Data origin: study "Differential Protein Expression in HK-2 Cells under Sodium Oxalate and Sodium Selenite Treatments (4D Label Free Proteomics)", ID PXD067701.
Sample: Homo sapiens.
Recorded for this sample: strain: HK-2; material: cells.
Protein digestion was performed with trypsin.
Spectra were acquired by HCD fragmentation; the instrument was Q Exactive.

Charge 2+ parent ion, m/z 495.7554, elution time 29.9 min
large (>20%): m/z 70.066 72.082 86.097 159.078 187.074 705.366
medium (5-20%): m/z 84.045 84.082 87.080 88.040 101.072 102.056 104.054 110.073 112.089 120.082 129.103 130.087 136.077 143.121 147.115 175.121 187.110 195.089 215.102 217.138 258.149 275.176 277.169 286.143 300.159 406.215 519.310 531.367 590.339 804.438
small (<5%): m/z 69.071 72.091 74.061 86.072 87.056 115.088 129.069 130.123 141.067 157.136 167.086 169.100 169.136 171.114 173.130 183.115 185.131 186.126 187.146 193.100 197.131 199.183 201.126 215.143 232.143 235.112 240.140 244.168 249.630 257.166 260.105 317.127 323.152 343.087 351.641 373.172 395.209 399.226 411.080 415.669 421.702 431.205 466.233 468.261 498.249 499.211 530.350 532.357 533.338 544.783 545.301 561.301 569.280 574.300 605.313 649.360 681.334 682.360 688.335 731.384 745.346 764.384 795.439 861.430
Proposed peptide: DAVDALMQK
Assignment confidence: 99%
Modifications: none | Precursor mass error: +11.2 ppm | Bond coverage: 7 of 8 | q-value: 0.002 | From protein: Ran GTPase-activating protein 1 (RANGAP1, P46060) | Neutral mass: 989.496 Da | Specificity: one end was not made by the enzyme | Residues whose order the peaks leave open: D1-A2
Marked peaks: 72.082 (immonium V) | 84.045 (immonium Q-17) | 84.082 (immonium K-17) | 86.097 (immonium L/I) | 88.040 (a1) | 101.072 (immonium Q) | 104.054 (immonium M) | 129.103 (y1-18) | 130.087 (y1-17) | 143.121 (int AV-28) | 147.115 (y1) | 157.136 (int AL-28) | 159.078 (a2) | 171.114 (int AV) | 185.131 (int AL) | 187.074 (b2) | 257.166 (y2-18) | 258.149 (a3) | 275.176 (y2) | 286.143 (b3) | 300.159 (int DAL) | 399.226 (int VDAL) | 406.215 (y3) | 519.310 (y4) | 590.339 (y5) | 688.335 (y6-17) | 705.366 (y6) | 804.438 (y7)